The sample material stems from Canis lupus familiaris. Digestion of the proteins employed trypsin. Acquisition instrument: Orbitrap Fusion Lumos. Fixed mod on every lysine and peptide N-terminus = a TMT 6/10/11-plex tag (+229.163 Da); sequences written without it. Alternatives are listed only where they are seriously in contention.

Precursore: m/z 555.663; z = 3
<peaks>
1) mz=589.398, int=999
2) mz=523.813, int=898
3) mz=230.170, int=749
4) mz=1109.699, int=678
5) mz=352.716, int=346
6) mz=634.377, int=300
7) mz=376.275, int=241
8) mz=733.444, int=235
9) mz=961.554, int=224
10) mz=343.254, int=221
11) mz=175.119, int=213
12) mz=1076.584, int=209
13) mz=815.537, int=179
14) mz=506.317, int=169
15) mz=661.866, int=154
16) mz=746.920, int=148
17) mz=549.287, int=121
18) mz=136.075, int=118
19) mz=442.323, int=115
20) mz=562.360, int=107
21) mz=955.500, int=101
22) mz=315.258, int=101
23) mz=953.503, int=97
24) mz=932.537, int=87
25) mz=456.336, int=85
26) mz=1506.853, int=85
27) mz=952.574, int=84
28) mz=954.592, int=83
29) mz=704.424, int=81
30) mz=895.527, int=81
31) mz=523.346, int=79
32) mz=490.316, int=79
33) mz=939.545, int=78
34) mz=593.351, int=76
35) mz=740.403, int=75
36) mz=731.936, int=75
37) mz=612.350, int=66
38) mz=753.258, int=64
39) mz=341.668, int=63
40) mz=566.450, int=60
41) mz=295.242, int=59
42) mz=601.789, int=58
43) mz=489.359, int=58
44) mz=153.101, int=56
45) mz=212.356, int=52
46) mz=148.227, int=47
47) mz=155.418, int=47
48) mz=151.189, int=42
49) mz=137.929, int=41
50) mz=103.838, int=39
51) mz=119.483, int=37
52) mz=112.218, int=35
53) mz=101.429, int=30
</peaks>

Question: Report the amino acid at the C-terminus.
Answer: Residue: arginine (R).

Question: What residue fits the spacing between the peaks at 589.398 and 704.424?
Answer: A difference of 115.026 is observed; it matches aspartate (D), residue mass 115.027.

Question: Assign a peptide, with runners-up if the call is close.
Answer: LYQVLDDGKR
Conf.: secure, 99%

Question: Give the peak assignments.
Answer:
y1 175.119
y3 589.398
y4 704.424
y4 2+ 352.716
y6 932.537
y9 2+ 661.866
b1 343.254
b2 506.317
b3 634.377
b4 733.444
b6 961.554
b7 1076.584
a1 315.258
imm(Y) 136.075
intact tag 230.170

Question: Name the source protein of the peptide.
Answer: Nesprin-1 (SYNE1, A0A8C0SWQ7), residues 6747 to 6756 (not unique: other genes encoding it, 2).

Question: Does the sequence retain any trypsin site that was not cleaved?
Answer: 1: after K9.